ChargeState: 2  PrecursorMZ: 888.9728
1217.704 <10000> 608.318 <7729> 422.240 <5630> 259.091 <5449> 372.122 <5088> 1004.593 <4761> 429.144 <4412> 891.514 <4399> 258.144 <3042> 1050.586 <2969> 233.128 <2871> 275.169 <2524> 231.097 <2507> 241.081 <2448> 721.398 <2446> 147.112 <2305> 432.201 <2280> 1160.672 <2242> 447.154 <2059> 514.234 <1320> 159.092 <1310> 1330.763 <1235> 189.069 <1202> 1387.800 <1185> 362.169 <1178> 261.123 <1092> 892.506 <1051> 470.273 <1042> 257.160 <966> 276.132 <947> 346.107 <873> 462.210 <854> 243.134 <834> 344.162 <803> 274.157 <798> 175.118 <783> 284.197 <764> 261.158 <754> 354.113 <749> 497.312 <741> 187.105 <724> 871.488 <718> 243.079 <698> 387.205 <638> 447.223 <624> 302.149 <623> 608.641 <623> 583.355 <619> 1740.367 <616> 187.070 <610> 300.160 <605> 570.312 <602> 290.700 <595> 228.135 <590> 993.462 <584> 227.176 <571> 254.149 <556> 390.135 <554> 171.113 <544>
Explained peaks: 147.112 y1; 159.092 W immonium; 171.113 internal-GI; 189.069 internal-MG; 227.176 internal-LL; 228.135 internal-GIG; 231.097 a2; 241.081 b2-H2O; 257.160 y2-H2O; 258.144 y2-NH3; 259.091 b2; 275.169 y2; 276.132 internal-FQ; 284.197 internal-LGL; 372.122 b3-H2O; 390.135 b3; 422.240 y3; 429.144 b4-H2O; 447.154 b4; 462.210 internal-WFQ; 470.273 internal-GLLW; 608.318 y4; 721.398 y5; 891.514 y7; 1004.593 y8; 1160.672 y10; 1217.704 y11; 1330.763 y12; 1387.800 y13
Call: EEMGIGGVLGLLWFQK [almost certain, 99%]
Mods: none
Theoretical neutral mass: 1775.9280 Da
Backbone bonds with an ion: 12 of 15
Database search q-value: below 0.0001
Source protein: ATP-citrate synthase (ACLY, P53396)
Location: 865-880
Protein's organism: Homo sapiens
Observed mass: 1775.931 Da

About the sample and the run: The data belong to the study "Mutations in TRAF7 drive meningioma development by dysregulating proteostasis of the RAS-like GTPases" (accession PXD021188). Taxonomy: Homo sapiens. Tryptic digests of meningeal cells; about 3 µg peptides on an Ultimate 3000 RSLCnano with in-house C18 column and 140 min gradient, coupled to a Q Exactive HF; data-dependent top-16 acquisition, positive mode, HCD. Conditions of this sample: material: primary meningeal cells; extract: tryptic digest, total proteome. The enzyme used for digestion was trypsin. The mass spectrometer used for acquisition was Q Exactive HF.